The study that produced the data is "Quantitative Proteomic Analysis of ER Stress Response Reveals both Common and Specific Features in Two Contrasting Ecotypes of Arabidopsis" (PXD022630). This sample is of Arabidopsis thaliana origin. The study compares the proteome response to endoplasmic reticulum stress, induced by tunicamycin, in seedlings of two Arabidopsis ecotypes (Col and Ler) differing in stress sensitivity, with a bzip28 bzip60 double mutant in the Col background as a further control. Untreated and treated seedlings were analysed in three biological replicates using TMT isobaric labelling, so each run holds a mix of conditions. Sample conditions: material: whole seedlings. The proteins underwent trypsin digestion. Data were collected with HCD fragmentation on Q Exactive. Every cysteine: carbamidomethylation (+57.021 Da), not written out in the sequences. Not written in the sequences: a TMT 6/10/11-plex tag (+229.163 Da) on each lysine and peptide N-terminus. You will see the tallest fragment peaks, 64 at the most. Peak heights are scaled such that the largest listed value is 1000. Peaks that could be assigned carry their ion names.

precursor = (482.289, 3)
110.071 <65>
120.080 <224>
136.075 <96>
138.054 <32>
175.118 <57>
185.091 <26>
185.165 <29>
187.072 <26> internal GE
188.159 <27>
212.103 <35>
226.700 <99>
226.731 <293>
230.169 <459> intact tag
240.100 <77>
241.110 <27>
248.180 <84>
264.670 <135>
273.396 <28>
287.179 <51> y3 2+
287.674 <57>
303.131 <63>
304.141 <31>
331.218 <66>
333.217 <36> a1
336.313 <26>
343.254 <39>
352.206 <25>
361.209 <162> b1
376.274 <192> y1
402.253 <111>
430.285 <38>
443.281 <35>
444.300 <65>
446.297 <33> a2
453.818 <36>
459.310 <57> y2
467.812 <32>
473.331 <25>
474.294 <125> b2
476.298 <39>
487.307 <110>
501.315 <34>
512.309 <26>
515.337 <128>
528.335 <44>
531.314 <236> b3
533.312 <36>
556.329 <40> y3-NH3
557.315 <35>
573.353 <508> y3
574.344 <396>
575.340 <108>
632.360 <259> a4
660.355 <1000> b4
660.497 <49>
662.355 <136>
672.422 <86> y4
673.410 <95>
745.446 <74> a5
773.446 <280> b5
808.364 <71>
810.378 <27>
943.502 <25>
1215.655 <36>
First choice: MIGELVNT(-h2o)K
How sure: very likely
Modified residues: dehydration on T8; Elemental formula: C59[13C]8H115N13[15N]2O17S; Calculated mass: 1443.8525 Da; Bond coverage: 8 of 8; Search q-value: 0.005; Measured neutral mass: 1443.845 Da; Order not shown by the fragments: none